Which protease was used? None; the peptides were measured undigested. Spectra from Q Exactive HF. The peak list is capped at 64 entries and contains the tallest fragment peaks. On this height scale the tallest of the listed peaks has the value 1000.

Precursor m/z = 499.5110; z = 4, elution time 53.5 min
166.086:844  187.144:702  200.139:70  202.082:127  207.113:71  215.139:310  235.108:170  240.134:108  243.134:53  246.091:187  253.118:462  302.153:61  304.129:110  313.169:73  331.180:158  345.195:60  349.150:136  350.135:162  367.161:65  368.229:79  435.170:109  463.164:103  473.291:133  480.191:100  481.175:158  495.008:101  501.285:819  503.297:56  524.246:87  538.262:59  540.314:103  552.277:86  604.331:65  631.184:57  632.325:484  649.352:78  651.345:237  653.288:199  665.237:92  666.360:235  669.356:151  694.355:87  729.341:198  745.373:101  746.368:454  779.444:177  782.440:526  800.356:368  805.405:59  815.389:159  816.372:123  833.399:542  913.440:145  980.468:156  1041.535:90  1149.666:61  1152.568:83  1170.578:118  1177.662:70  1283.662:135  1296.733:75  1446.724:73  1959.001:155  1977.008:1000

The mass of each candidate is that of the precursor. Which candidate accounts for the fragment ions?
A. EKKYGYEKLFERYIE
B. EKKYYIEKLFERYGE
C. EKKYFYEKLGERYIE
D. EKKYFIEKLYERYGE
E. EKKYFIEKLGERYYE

B, EKKYYIEKLFERYGE.

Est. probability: 0.99
Annotated peaks:
240.134	b2-H2O
350.135	y3-H2O
368.229	b3-H2O
495.008	p-H2O⁴⁺
524.246	y4
653.288	y5
694.355	b5-H2O
800.356	y6
805.405	y12²⁺
913.440	y7
1041.535	y8
1152.568	y9-H2O
1170.578	y9
1177.662	b9-H2O
1283.662	y10
1446.724	y11
Likely interfering peptide: KAMGIMNSF, charge 2, m/z 499.74; its peaks: y1 166.086, b2 200.139, y2 253.118, b3 331.180, y3 367.161, b5 501.285, b6 632.325, b7 746.368, b8 833.399